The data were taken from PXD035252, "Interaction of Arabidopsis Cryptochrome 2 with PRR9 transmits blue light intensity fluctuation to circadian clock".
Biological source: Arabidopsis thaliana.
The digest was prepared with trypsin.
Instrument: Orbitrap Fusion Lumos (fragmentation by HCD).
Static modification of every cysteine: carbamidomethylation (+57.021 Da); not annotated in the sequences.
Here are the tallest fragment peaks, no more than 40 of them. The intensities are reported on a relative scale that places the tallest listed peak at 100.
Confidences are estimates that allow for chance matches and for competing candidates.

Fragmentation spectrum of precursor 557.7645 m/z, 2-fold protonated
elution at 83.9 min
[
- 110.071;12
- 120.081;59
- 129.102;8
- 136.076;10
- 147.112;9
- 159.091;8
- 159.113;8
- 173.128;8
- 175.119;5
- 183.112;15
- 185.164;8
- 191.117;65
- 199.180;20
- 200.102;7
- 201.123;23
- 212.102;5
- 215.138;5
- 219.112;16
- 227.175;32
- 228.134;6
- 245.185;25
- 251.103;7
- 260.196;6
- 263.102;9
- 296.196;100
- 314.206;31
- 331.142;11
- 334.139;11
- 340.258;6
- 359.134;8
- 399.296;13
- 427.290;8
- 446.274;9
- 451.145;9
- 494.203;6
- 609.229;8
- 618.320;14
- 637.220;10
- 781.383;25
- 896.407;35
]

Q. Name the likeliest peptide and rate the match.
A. AFDYGDWIK 0.99

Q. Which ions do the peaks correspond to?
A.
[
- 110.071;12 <?>
- 120.081;59 <imm. F>
- 129.102;8 <y1-H2O>
- 136.076;10 <imm. Y>
- 147.112;9 <y1>
- 159.091;8 <imm. W>
- 159.113;8 <?>
- 173.128;8 <?>
- 175.119;5 <?>
- 183.112;15 <?>
- 185.164;8 <?>
- 191.117;65 <a2>
- 199.180;20 <?>
- 200.102;7 <?>
- 201.123;23 <?>
- 212.102;5 <?>
- 215.138;5 <?>
- 219.112;16 <b2>
- 227.175;32 <?>
- 228.134;6 <?>
- 245.185;25 <?>
- 251.103;7 <?>
- 260.196;6 <y2>
- 263.102;9 <?>
- 296.196;100 <?>
- 314.206;31 <?>
- 331.142;11 <?>
- 334.139;11 <b3>
- 340.258;6 <?>
- 359.134;8 <int. GDW>
- 399.296;13 <?>
- 427.290;8 <?>
- 446.274;9 <y3>
- 451.145;9 <int. DYGD>
- 494.203;6 <?>
- 609.229;8 <?>
- 618.320;14 <y5>
- 637.220;10 <?>
- 781.383;25 <y6>
- 896.407;35 <y7>
]

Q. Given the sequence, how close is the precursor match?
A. By calculation the m/z is 557.7638, which means an error of +1.2 ppm.

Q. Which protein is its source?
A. Phytyl ester synthase 1, chloroplastic (PES1, Q9ZVN2), residues 492 to 500.